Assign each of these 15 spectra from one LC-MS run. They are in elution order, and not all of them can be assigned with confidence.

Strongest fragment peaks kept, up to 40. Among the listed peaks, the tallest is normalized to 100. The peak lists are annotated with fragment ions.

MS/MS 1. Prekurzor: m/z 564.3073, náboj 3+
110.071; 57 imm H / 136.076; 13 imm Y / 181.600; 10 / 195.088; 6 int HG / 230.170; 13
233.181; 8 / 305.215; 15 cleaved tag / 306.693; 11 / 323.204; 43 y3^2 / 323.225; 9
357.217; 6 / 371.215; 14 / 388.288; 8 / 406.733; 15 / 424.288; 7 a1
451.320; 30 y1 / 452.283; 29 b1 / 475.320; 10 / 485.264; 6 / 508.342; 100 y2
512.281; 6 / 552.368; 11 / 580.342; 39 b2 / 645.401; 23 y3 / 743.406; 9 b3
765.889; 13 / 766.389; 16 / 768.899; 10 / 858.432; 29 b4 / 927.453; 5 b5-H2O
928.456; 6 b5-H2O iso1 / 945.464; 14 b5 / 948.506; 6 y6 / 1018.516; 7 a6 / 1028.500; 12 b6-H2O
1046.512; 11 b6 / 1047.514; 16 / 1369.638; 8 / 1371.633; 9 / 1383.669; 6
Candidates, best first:
#1 (+304.21)-FQYDSTHGK(+304.21) - 99%
Modified residues: a TMTpro tag on the N-terminus and a TMTpro tag on K9
Formula: C64[13C]14H117N15[15N]4O22
Theoretical neutral mass: 1689.8972 Da
Intensity explained: 69%
Neutral mass: 1689.900 Da
Residues the ladder does not order: none

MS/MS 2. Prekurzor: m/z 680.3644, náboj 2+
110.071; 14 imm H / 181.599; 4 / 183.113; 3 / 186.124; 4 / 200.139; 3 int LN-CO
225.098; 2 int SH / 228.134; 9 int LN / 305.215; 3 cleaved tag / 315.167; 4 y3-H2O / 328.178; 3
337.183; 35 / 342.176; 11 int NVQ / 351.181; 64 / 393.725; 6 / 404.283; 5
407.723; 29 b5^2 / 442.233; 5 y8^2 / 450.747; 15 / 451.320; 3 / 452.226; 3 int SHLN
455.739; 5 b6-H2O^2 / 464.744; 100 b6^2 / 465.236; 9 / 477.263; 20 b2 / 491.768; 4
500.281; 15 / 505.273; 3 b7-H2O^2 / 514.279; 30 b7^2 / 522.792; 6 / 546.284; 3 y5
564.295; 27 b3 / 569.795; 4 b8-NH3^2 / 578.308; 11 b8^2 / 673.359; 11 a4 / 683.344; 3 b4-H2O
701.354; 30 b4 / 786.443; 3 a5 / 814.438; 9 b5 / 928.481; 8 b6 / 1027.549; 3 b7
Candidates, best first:
#1 (+304.21)-GDSHLNVQVS - 99%
Modified residues: a TMTpro tag on the N-terminus
Formula: C51[13C]7H95N15[15N]2O20
Theoretical neutral mass: 1358.7115 Da
Intensity explained: 67%
Neutral mass: 1358.714 Da
Residues the ladder does not order: G1-D2, V9-S10

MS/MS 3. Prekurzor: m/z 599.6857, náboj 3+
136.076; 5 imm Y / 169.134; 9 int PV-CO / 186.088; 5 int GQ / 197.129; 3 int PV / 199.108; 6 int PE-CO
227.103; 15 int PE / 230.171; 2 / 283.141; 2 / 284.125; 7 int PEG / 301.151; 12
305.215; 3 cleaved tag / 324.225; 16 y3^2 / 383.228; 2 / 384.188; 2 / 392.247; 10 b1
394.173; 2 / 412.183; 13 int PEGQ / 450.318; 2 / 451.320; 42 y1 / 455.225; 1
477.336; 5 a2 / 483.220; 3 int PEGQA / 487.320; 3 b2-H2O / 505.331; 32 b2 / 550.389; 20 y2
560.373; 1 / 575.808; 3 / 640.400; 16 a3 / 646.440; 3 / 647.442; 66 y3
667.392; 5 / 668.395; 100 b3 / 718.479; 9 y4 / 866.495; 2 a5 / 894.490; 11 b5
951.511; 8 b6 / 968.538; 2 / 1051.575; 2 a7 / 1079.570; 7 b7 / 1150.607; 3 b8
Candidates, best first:
#1 (+304.21)-SLYPEGQAPVK(+304.21) - 99%
Modified residues: a TMTpro tag on the N-terminus and a TMTpro tag on K11
Formula: C70[13C]14H135N15[15N]4O23
Theoretical neutral mass: 1796.0329 Da
Intensity explained: 92%
Neutral mass: 1796.035 Da
Residues the ladder does not order: P4-E5

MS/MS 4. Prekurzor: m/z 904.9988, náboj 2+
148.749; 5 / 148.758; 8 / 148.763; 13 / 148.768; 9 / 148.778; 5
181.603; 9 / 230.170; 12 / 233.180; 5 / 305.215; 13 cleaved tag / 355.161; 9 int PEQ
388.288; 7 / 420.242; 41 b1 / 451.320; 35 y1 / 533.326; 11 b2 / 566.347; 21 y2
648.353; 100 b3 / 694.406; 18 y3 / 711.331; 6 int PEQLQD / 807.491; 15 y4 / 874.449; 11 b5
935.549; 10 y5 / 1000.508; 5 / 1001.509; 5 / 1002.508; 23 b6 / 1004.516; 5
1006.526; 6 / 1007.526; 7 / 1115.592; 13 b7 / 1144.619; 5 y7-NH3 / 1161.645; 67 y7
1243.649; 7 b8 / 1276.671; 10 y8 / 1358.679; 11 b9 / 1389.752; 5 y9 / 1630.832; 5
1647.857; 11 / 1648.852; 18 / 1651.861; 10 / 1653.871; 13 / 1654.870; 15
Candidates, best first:
#1 (+304.21)-DIDPEQLQDK(+304.21) - 99%
Modified residues: a TMTpro tag on the N-terminus and a TMTpro tag on K10
Formula: C66[13C]14H131N15[15N]4O27
Theoretical neutral mass: 1807.9813 Da
Intensity explained: 71%
Neutral mass: 1807.983 Da
Residues the ladder does not order: P4-E5

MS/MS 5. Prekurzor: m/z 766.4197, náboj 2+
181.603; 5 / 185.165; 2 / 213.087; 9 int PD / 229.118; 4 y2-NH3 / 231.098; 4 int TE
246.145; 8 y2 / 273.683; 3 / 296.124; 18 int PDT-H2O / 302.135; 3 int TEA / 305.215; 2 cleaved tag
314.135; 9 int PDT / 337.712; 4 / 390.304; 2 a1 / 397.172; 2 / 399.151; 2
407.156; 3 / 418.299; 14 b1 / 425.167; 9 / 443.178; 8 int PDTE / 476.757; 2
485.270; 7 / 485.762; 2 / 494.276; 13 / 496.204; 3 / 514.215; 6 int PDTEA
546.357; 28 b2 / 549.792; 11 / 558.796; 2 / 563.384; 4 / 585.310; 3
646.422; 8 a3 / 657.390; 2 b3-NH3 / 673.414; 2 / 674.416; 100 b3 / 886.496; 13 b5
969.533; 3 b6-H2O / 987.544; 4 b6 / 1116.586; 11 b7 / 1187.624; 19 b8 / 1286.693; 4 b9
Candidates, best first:
#1 (+304.21)-LQQPDTEAVLN - 99%
Modified residues: a TMTpro tag on the N-terminus
Formula: C60[13C]7H111N15[15N]2O23
Theoretical neutral mass: 1530.8214 Da
Intensity explained: 78%
Neutral mass: 1530.825 Da
Residues the ladder does not order: P4-D5, L10-N11

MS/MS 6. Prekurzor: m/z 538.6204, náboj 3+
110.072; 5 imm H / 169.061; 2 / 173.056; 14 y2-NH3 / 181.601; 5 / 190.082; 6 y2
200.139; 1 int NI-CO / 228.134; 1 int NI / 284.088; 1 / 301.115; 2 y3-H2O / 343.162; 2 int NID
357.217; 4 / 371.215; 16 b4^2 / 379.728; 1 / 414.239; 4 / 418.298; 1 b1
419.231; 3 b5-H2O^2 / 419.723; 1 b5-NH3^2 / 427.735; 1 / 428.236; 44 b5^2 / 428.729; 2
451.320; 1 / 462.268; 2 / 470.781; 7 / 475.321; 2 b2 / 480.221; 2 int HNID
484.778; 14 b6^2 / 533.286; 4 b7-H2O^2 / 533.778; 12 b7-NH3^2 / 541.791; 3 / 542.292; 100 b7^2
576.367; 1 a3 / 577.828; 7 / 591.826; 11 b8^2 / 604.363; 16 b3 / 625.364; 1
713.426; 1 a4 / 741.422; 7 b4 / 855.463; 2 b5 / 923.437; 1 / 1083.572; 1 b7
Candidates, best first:
#1 (+304.21)-LGEHNIDVLEGN - 99%
Modified residues: a TMTpro tag on the N-terminus
Formula: C63[13C]7H113N17[15N]2O24
Theoretical neutral mass: 1612.8381 Da
Intensity explained: 87%
Neutral mass: 1612.839 Da
Residues the ladder does not order: L9-E10, G11-N12

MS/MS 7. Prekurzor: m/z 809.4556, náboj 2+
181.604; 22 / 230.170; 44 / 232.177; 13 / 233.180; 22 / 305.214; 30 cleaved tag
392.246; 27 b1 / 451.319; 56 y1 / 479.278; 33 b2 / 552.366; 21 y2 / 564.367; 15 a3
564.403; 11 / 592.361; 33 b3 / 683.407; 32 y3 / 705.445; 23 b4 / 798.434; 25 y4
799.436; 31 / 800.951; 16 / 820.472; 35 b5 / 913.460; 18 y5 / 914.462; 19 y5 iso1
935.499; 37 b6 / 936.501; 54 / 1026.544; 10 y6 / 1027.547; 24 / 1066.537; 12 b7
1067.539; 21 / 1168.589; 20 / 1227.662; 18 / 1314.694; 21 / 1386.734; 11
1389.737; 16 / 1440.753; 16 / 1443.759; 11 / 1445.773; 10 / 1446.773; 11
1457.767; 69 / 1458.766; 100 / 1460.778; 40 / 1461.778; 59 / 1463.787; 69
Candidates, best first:
#1 (+304.21)-SSLLDDMTK(+304.21) - 99%
Modified residues: a TMTpro tag on the N-terminus and a TMTpro tag on K9
Formula: C57[13C]14H122N12[15N]4O23S
Theoretical neutral mass: 1616.8941 Da
Intensity explained: 37%
Neutral mass: 1616.897 Da
Residues the ladder does not order: none

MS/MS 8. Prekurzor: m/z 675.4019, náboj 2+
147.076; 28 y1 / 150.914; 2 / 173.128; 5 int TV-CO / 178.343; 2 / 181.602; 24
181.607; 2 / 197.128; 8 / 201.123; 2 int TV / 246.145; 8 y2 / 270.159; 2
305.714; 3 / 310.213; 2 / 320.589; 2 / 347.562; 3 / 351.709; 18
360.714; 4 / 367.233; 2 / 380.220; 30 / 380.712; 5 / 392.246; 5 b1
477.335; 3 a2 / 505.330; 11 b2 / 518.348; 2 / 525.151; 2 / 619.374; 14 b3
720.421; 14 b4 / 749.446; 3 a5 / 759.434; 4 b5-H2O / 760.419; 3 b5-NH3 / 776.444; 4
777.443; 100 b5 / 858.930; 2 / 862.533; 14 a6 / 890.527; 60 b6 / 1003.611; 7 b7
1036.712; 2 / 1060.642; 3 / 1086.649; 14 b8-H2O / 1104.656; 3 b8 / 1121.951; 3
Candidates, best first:
#1 (+304.21)-SLNTGIITVQ - 99%
Modified residues: a TMTpro tag on the N-terminus
Formula: C53[13C]7H105N13[15N]2O19
Theoretical neutral mass: 1348.7887 Da
Intensity explained: 70%
Neutral mass: 1348.789 Da
Residues the ladder does not order: none

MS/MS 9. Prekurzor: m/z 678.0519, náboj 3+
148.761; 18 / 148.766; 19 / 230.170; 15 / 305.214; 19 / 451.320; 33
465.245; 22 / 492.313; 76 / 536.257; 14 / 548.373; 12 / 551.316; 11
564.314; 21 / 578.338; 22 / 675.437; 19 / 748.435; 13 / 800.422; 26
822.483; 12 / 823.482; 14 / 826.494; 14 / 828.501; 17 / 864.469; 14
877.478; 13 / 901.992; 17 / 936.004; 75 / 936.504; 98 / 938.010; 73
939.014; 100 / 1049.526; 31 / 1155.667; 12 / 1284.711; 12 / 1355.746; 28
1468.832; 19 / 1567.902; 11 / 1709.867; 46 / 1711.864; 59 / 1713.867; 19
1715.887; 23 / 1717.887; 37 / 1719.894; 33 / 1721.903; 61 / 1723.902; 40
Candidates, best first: unassigned
Neutral mass: 2031.134 Da

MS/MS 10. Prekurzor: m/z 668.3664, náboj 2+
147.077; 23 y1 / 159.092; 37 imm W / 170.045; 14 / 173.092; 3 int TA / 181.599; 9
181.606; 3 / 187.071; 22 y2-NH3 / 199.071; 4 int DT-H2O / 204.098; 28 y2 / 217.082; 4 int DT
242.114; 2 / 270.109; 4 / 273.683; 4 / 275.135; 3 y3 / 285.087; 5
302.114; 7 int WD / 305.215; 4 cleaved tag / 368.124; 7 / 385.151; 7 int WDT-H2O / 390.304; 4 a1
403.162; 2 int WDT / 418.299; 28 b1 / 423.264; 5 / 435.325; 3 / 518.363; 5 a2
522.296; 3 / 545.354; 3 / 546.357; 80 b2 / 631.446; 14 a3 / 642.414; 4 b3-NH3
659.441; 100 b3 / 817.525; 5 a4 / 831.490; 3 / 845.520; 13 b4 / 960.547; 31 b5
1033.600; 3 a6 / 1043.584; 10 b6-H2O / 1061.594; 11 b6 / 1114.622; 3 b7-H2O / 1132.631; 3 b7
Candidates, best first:
#1 (+304.21)-LQIWDTAGQ - 50%
#2 (+304.21)-LQLWDTAGQ - 20%
#3 (+304.21)-IQIWDTAGQ - 20%
Neutral mass: 1334.718 Da

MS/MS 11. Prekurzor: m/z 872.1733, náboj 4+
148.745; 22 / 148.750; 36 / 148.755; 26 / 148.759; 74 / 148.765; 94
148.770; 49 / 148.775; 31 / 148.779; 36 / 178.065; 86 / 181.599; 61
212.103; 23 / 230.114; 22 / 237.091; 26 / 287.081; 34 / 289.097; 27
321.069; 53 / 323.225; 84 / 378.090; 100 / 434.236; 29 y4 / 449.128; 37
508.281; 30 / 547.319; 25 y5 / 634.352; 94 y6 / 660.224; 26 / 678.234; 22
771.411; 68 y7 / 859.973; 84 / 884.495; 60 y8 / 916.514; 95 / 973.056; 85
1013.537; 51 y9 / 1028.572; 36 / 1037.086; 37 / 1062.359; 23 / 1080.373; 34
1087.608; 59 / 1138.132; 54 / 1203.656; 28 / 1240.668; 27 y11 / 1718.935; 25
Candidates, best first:
#1 (+304.21)-C(+57.02)C(+57.02)GAGTAADTDMTTQLISSNLELHSLTTGR - 60%
Neutral mass: 3484.664 Da

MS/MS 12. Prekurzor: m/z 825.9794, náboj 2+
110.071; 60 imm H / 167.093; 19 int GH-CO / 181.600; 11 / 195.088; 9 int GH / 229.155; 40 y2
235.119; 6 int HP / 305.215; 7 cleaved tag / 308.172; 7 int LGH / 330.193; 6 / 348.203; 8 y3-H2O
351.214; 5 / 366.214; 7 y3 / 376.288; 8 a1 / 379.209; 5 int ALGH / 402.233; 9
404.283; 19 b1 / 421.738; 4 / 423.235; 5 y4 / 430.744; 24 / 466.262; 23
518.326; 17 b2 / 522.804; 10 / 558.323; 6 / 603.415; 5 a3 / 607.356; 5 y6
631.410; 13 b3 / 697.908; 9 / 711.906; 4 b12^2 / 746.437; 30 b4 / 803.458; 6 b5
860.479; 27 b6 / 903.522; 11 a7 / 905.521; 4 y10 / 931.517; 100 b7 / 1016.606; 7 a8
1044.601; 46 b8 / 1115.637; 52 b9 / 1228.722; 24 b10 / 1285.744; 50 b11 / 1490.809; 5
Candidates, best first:
#1 (+304.21)-VNIDGGAIALGHPL - 99%
Modified residues: a TMTpro tag on the N-terminus
Formula: C68[13C]7H124N18[15N]2O21
Theoretical neutral mass: 1649.9425 Da
Intensity explained: 84%
Neutral mass: 1649.944 Da
Residues the ladder does not order: P13-L14

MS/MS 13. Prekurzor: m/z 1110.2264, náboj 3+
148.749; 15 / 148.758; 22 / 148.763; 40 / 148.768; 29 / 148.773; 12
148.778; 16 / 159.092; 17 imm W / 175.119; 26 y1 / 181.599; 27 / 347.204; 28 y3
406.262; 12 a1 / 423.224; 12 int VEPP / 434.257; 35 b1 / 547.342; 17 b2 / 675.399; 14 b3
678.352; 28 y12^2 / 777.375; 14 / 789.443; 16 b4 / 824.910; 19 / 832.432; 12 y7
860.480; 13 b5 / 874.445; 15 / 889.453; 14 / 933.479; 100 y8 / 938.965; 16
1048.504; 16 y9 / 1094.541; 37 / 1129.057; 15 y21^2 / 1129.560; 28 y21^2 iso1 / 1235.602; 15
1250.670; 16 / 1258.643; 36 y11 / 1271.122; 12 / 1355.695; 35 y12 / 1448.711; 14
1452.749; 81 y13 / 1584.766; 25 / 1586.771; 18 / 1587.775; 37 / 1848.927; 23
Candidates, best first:
#1 (+304.21)-ELQNAPDAIPESGVEPPPLDTAWVEATR plus a sodium ion in place of a proton (+21.982 Da), site not determined - 90%
Neutral mass: 3327.657 Da

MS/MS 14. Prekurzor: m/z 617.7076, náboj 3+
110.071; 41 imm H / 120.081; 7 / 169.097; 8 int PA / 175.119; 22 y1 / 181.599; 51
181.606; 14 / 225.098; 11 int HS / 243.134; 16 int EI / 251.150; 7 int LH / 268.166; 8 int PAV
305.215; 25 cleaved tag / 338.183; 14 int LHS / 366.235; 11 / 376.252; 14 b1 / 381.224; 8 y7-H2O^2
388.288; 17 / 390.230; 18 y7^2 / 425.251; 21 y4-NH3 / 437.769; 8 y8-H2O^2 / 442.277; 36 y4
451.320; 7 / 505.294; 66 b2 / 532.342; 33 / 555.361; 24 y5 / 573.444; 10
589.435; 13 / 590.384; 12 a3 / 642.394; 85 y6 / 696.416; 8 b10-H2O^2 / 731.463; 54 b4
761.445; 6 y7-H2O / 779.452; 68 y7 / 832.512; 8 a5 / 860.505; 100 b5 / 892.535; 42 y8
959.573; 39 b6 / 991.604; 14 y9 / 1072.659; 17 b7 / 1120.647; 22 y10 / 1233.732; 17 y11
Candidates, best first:
#1 (+304.21)-AEILEVLHSLPAVR - 99%
Modified residues: a TMTpro tag on the N-terminus
Formula: C78[13C]7H144N20[15N]2O23
Theoretical neutral mass: 1850.0950 Da
Intensity explained: 84%
Neutral mass: 1850.101 Da
Residues the ladder does not order: P11-V13

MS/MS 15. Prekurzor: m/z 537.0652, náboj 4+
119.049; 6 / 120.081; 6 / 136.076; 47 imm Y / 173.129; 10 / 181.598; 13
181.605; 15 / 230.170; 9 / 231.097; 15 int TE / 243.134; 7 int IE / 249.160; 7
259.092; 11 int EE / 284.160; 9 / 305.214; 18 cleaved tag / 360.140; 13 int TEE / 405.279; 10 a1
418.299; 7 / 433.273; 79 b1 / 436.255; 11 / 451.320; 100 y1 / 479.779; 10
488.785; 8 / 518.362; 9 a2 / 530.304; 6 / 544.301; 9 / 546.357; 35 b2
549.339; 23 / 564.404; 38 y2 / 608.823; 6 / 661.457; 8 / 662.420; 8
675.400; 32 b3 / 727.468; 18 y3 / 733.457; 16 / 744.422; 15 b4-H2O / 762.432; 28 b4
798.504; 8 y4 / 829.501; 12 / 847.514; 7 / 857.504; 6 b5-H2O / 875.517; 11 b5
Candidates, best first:
#1 (+304.21)-QIESLTEELAYLK(+304.21) - 99%
Modified residues: a TMTpro tag on the N-terminus and a TMTpro tag on K13
Formula: C85[13C]14H163N17[15N]4O30
Theoretical neutral mass: 2144.2226 Da
Intensity explained: 71%
Neutral mass: 2144.232 Da
Residues the ladder does not order: T6-L9

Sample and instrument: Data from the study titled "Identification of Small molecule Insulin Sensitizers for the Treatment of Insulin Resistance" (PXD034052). Organism(s): Mus musculus. Recorded for this sample: multiplex: pooled TMTpro-16plex channels of mixed experimental conditions. Proteolysis was carried out with trypsin. Precursors were fragmented using HCD; instrument: Orbitrap Eclipse.